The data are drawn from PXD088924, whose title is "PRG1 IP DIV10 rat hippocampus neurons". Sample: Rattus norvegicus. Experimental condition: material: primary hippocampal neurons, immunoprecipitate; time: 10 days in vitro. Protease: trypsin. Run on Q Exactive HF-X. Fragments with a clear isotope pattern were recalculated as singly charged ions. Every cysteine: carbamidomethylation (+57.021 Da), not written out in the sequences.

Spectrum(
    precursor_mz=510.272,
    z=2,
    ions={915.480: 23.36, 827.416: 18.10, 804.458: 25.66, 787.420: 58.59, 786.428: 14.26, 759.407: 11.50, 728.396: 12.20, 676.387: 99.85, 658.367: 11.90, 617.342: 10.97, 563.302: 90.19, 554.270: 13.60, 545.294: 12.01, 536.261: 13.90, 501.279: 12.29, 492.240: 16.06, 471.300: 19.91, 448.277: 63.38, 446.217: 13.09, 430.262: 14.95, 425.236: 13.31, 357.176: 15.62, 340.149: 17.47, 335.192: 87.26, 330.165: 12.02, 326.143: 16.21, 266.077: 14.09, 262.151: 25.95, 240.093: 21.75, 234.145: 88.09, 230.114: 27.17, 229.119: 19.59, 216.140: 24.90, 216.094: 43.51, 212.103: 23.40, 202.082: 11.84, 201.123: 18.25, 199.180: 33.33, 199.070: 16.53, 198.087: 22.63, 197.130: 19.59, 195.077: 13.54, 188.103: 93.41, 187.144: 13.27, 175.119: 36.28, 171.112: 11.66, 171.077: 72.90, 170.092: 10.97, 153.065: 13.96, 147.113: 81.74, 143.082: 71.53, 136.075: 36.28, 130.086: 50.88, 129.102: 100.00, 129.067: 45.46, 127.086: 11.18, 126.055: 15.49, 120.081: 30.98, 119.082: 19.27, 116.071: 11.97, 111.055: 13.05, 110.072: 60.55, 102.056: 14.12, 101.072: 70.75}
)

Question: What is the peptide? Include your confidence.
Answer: NTQLDLTSK
Probability correct: 0.99

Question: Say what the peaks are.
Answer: immonium Q (101.072), y1-18 (129.102), y1-17 (130.086), y1 (147.113), a2 (188.103), b2-18 (198.087), b2-17 (199.070), int LD-28 (201.123), int TQ-18 (212.103), int LD (229.119), int TQ (230.114), y2 (234.145), b3-18 (326.143), int DLT (330.165), y3 (335.192), int QLD (357.176), y4-18 (430.262), y4 (448.277), y5-18 (545.294), y5 (563.302), y6 (676.387), y7-18 (786.428), y7-17 (787.420)

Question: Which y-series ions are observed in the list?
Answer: y1, y2, y3, y4, y5 and y6.

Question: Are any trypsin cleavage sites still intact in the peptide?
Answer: None were missed.

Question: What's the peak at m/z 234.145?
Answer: You are looking at y2 at m/z 234.145, which corresponds to the last 2 residues (SK), charge 1+.